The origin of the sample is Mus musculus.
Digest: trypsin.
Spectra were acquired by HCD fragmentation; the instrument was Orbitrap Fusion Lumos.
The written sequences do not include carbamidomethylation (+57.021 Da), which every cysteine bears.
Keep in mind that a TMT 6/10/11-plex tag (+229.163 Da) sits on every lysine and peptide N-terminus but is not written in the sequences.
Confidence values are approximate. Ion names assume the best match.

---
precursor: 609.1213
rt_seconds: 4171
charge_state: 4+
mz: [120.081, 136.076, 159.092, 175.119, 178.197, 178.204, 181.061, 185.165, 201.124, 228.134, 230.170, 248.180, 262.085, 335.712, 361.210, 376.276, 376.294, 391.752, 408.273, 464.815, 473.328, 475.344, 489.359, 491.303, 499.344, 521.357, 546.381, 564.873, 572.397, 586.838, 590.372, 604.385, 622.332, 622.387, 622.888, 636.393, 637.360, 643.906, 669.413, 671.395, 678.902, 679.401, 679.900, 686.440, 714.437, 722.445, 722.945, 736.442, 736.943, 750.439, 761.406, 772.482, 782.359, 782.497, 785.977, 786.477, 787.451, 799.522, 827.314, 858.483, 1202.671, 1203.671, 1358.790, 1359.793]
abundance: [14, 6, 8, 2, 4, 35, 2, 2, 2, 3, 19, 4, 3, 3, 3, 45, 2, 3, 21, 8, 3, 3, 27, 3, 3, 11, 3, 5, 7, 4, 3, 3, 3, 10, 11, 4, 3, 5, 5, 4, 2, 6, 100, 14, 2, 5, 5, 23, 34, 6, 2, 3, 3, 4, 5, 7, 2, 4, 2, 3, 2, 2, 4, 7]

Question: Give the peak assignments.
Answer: y1 = 376.276, y2 = 489.359, y3 = 636.393, y4 = 750.439, b3++ = 408.273, b4++ = 464.815, b5++ = 521.357, b6++ = 564.873, b7++ = 622.387, b8 = 1358.790, b8++ = 679.900, b9++ = 736.442, b10++ = 785.977, y3-CH4SO = 572.397, y4-CH4SO = 686.440, y5-CH4SO = 799.522, y13-H2O++ = 858.483, internal LS = 201.124, internal IN = 228.134, internal NM(ox) = 262.085, intact tag = 230.170, b7++ 13C = 622.888, b9++ 13C = 736.943, b10++ 13C = 786.477

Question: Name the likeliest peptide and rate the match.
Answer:
1. KLDILSN(deam)DLVINM(ox)LK [99%]

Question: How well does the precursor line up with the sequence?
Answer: Calculation gives m/z 609.1206, hence an error of +1.2 ppm.

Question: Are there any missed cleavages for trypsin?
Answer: 1, C-terminal to K1.

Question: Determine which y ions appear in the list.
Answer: y1, y2, y3 and y4.